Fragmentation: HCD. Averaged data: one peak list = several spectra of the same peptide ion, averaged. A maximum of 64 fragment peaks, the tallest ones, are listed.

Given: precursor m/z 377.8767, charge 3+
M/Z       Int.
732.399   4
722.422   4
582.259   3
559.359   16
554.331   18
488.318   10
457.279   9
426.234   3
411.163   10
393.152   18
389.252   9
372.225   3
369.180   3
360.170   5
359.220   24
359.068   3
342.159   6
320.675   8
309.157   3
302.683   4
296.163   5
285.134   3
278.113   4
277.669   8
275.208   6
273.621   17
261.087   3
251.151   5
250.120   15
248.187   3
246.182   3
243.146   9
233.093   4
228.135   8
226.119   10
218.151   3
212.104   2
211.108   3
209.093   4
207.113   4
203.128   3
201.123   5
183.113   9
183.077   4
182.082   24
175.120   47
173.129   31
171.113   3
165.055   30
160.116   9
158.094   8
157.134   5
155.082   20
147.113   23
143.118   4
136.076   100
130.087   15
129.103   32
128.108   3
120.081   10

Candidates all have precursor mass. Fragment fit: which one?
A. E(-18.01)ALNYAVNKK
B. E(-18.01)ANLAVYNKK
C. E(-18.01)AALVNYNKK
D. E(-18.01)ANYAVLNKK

A, namely E(-18.01)ALNYAVNKK. Matched fragment ions of the b and y series: 8 for A, 5 for B, 4 for C and 4 for D.

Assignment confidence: firm, 99%
Ion assignments: 136.08 (Imm-Y), 129.10 (y1-18), 147.11 (y1), 155.08 (a2), 559.36 (y5), 130.09 (y1-17), 488.32 (y4), 389.25 (y3), 275.21 (y2), 296.16 (b3), 722.42 (y6), 183.08 (b2), 372.23 (y3-17)